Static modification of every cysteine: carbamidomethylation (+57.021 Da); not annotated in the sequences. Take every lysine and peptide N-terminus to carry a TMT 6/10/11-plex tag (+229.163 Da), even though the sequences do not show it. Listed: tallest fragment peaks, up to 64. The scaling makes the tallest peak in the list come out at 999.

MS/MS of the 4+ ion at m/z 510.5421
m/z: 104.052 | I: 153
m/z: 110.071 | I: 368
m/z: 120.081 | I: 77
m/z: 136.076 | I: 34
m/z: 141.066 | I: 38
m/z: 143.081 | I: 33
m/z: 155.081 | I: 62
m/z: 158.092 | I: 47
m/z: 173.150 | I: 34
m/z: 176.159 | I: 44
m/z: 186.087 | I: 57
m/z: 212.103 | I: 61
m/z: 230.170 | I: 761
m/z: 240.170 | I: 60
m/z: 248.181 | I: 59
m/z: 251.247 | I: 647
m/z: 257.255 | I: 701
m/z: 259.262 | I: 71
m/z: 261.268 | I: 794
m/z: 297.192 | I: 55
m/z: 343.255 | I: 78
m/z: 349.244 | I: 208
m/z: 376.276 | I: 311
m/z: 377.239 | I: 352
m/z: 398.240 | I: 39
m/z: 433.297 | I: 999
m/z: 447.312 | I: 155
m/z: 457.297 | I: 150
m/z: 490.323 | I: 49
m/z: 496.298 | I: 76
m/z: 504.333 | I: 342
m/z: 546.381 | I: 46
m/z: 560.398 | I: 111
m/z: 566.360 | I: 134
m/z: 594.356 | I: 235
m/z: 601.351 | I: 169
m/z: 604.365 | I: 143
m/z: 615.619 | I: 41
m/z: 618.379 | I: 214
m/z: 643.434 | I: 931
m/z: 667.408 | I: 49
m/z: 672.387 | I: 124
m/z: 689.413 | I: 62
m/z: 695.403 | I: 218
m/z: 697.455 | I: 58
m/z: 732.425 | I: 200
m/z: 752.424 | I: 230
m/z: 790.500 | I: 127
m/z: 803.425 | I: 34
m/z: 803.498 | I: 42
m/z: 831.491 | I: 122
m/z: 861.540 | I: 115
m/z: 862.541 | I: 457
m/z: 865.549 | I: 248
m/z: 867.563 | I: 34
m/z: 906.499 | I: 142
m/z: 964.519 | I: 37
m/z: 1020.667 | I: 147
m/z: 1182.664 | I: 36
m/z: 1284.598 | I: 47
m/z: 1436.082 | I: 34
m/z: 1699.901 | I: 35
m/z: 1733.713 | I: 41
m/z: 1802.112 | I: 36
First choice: LNHTGPGILSMANAGK (99%)
Molecular formula: C83[13C]8H153N23[15N]2O25S
Precursor mass error: -0.3 ppm
Share of listed intensity explained: 42%
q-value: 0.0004
Organism: Mytilus galloprovincialis
Order not shown by the fragments: P6-G7, I8-M11
Fragment annotation: 104.052 M immonium, 110.071 H immonium, 212.103 GPG internal, 230.170 tag ion, 343.255 b1+, 376.276 y1+, 433.297 y2+, 457.297 b2+, 504.333 y3+, 566.360 a3+, 594.356 b3+, 601.351 y4-NH3+, 618.379 y4+, 667.408 a4+, 672.387 y5-NH3+, 689.413 y5+, 695.403 b4+, 752.424 b5+, 803.425 y6-NH3+, 906.499 b7+

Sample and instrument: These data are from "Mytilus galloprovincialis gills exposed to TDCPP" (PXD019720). Sample origin: Mytilus galloprovincialis. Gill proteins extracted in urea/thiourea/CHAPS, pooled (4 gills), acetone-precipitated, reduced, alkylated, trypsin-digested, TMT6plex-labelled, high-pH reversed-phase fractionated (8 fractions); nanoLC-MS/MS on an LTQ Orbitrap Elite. Conditions of this sample: run type: fraction series; material: gills; mixed conditions: control, solvent control (acetone) and TDCPP 10 µg/L at 7 and 28 days; extract: high pH reversed-phase peptide fraction; fraction: fraction 8. The proteins had been digested by trypsin. The mass spectrometer used for acquisition was LTQ Orbitrap Elite.